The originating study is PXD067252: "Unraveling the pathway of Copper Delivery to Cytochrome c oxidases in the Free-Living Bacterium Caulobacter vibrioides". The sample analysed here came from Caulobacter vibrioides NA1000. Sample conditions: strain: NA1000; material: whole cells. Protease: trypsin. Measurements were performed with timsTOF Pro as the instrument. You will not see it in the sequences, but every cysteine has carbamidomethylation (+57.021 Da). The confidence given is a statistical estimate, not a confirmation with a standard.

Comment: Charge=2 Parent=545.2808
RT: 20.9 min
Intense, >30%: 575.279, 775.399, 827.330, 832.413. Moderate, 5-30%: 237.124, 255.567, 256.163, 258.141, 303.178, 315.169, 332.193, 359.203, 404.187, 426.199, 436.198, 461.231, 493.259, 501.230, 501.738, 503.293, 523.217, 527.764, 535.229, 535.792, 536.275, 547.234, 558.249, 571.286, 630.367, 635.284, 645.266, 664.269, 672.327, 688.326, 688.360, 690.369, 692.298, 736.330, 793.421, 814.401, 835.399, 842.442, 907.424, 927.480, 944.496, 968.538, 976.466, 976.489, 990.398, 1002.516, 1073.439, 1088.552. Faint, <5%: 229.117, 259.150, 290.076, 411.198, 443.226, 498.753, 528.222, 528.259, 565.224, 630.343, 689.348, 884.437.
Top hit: SGLGSLNEGQK
How sure: 99%
Runners-up: none close
Calculated monoisotopic mass: 1088.5462 Da; Mass error: +0.8 ppm; Explained intensity: 41%
Interpreted peaks: 258.141 is b3 | 315.169 is b4 | 332.193 is y3 | 443.226 is y4-H2O | 461.231 is y4 | 493.259 is y10-NH3^2 | 536.275 is precursor-H2O^2 | 558.249 is y5-NH3 | 575.279 is y5 | 688.360 is y6 | 775.399 is y7 | 814.401 is y8-H2O | 832.413 is y8 | 927.480 is y9-H2O | 1002.516 is y10